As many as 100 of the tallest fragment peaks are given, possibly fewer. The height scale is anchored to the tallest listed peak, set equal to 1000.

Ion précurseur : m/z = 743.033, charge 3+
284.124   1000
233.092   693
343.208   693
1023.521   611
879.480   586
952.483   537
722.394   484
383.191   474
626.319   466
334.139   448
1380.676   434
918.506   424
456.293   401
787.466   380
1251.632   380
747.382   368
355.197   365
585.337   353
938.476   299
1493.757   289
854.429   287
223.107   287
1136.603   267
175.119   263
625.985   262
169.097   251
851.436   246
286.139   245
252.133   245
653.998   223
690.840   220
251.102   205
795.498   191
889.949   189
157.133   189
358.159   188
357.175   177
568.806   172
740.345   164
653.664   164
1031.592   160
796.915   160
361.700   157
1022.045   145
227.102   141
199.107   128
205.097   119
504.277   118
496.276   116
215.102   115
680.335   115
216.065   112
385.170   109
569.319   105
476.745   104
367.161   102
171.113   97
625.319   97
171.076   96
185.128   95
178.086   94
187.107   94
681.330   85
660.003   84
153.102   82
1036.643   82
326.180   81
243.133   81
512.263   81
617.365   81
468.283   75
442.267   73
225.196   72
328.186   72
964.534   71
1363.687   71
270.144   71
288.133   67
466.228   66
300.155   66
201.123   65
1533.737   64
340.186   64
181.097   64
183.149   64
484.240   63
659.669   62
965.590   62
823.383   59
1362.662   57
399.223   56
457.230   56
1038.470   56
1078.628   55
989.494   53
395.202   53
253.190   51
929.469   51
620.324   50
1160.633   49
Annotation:
175.119 → y(1) +R
343.208 → y(3) +PA
456.293 → y(4) +L
585.337 → y(5) +E
722.394 → y(6) +H
361.700 → y(6)^2+
851.436 → y(7) +E
952.483 → y(8) +T
476.745 → y(8)^2+
1023.521 → y(9) +A
512.263 → y(9)^2+
1136.603 → y(10) +L
568.806 → y(10)^2+
1251.632 → y(11) +D
626.319 → y(11)^2+
1380.676 → y(12) +E
690.840 → y(12)^2+
1493.757 → y(13) +L
747.382 → y(13)^2+
796.915 → y(14)^2+ +V
854.429 → y(15)^2+ +D
889.949 → y(16)^2+ +A
938.476 → y(17)^2+ +P
625.985 → y(17)^3+
659.669 → y(18)^3+ +T
251.102 → b(2) +YS
326.180 → y(3)-17
1362.662 → y(12)-18
929.469 → y(17)-18^2+
233.092 → b(2)-18
334.139 → b(3)-18
223.107 → a(2)
157.133 → int(LA-28)
169.097 → int(PA)
171.113 → int(TP-28)
181.097 → int(TP-18)
185.128 → int(LA)
187.107 → int(DV-28)
199.107 → int(TP)
215.102 → int(DV)
243.133 → int(LE)
252.133 → int(TPA-18)
270.144 → int(TPA)
284.124 → int(PAD)
286.139 → int(STP)
300.155 → int(DLA)
328.186 → int(DVL)
340.186 → int(ELP)
357.175 → int(STPA)
358.159 → int(LED)
383.191 → int(PADV)
385.170 → int(TPAD)
399.223 → int(ADVL)
457.230 → int(DVLE)
496.276 → int(PADVL)
625.319 → int(PADVLE)
660.003 → y(18)^3+ isotope
Possible peptides:
- YSTPADVLEDLATEHELPAR	0.99
Modifications: none; Calculated mass: 2226.0804 Da; Bond coverage: 17 of 19; Source protein: DNA polymerase I (polA, Q5LLS7); Taxon: Ruegeria pomeroyi; Precursor neutral mass: 2226.077 Da
Likely co-fragmented peptide: DGGPELMGLISLER/2 at m/z 743.88, with y(4) 504.277, y(5) 617.365, y(7) 787.466, y(8) 918.506, y(9) 1031.592, y(10) 1160.633

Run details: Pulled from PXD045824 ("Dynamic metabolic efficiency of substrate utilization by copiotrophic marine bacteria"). The study's record names Alteromonas macleodii and Ruegeria pomeroyi DSS-3. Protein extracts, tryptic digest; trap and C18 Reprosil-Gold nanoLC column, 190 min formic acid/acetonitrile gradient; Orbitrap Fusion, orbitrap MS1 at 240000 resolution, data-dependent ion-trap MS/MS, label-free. Sample conditions: strain: DSS-3; material: cells; medium: glucose + acetate. Digested with trypsin. The mass spectrometer used for acquisition was Orbitrap Fusion.